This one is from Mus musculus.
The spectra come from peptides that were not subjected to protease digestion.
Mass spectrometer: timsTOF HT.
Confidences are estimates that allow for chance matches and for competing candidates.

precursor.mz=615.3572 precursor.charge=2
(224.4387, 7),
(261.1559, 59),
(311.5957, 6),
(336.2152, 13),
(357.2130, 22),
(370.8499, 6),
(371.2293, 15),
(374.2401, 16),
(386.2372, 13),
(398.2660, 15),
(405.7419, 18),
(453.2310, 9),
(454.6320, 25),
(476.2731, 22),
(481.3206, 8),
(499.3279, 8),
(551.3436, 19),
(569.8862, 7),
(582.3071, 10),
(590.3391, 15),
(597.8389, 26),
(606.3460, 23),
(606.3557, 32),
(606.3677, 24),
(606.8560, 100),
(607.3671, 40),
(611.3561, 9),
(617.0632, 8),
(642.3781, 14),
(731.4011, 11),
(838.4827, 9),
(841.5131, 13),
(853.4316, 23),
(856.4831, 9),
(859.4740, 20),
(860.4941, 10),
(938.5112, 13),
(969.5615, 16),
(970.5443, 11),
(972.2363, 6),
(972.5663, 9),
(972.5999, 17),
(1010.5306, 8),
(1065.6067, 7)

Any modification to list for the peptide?
None.

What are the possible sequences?
EKLKEEVINK [0.98]

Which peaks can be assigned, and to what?
y2	261.1559
y3-NH3	357.2130
b3	371.2293
y3	374.2401
b8-H2O²⁺	476.2731
b4-H2O	481.3206
b4	499.3279
parent-H2O²⁺	606.3557
parent-NH3²⁺	606.8560
y6	731.4011
b7-H2O	838.4827
b7	856.4831
y7	859.4740
b8	969.5615
y8	972.5663
b9-H2O	1065.6067

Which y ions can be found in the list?
y2, y3, y6, y7 and y8.

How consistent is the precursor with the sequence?
By calculation the m/z is 615.3586, which means an error of -2.3 ppm.

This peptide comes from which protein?
Cilia- and flagella-associated protein 36 (Cfap36, Q8C6E0), residues 334 to 343.